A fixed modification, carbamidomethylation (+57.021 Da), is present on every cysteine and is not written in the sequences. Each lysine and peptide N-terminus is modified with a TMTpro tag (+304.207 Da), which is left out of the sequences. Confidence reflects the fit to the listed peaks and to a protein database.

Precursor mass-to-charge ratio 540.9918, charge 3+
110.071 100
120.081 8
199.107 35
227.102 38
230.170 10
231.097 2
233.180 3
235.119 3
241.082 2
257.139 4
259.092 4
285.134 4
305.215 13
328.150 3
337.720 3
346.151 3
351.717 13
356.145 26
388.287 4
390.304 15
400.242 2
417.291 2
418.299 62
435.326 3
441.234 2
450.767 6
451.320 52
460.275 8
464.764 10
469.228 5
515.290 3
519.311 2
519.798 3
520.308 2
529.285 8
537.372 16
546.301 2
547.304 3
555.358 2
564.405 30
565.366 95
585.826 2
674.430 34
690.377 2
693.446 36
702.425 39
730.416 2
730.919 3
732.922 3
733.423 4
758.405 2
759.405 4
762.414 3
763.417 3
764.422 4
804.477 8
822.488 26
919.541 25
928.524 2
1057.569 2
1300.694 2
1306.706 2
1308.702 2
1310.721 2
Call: LFHPEELK
How sure: 99%
Mods: only the fixed ones; Molecular formula: C64[13C]14H123N13[15N]4O19; Precursor mass error: +0.2 ppm; Protein: E3 ISG15--protein ligase HERC5 (HERC5, Q9UII4); Position in protein: 899-906; Species: Homo sapiens; Observed mass: 1619.954 Da; Stretches of unproven order: none
Peak labels:
110.071  immonium H
565.366  b2
418.299  b1
451.320  y1
702.425  b3
227.102  PE internal
693.446  y3
199.107  PE-CO internal
674.430  a3
564.405  y2
356.145  PEE internal
822.488  y4
919.541  y5
537.372  a2
390.304  a1
351.717  b3(2+)
305.215  intact tag
464.764  b5(2+)
120.081  immonium F
460.275  y5(2+)
804.477  y4-H2O
529.285  b6(2+)
469.228  PEEL internal
257.139  FH-CO internal
285.134  FH internal
259.092  EE internal
519.798  y6-H2O(2+)
235.119  HP internal
1057.569  b6
231.097  EE-CO internal
585.826  b7(2+)
928.524  b5
241.082  EE-H2O internal
400.242  b4(2+)

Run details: The origin of the sample is Homo sapiens. The study extends TMTpro isobaric tagging to a 35-plex set by adding deuterium-containing reporter variants, normalising non-deuterated and deuterated channels as separate sub-plexes joined by a bridge channel. The approach was applied to compare protein expression between human cell lines and to a cysteine chemoproteomics experiment for compounds binding Pin1 cysteine-113. Digested with trypsin. Note that fragmentation was by HCD.